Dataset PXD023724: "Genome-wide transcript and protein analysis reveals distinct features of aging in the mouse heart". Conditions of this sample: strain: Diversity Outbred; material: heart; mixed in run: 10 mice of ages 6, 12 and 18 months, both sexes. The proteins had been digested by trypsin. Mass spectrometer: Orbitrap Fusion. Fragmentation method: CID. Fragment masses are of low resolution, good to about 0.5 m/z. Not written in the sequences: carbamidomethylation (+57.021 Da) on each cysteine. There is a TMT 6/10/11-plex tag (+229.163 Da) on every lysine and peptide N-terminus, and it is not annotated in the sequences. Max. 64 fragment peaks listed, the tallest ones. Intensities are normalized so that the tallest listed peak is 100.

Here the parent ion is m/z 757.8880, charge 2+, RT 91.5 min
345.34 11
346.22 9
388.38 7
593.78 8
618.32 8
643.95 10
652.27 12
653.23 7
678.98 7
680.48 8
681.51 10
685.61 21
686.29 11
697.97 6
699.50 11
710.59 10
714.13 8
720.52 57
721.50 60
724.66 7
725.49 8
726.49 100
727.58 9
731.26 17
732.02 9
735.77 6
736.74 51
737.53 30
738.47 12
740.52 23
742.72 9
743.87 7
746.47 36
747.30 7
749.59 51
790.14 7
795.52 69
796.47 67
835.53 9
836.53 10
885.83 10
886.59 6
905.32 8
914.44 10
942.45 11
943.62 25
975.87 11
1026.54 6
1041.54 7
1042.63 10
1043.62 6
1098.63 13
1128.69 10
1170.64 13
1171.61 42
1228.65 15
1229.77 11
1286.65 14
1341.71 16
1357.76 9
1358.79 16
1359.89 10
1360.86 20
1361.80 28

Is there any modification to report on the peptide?
None.

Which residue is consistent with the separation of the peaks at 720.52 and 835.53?
Gap of 115.01 observed, consistent with residue mass 115.03 for aspartate (D).

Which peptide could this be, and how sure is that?
GTYEDFVEGLR
Estimated confidence: confident, 99%
Could also be: none found

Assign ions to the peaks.
795.52 is b5, 720.52 is y6, 1228.65 is y10, 1170.64 is b8, 942.45 is b6, 1229.77 is y10 iso1, 345.34 is y3, 835.53 is y7, 680.48 is b4, 1041.54 is b7, 388.38 is b2

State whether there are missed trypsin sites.
No, none.

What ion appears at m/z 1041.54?
The signal at m/z 1041.54 is annotated b7: the first 7 residues (GTYEDFV), charge 1+.

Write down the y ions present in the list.
y3, y6, y7 and y10.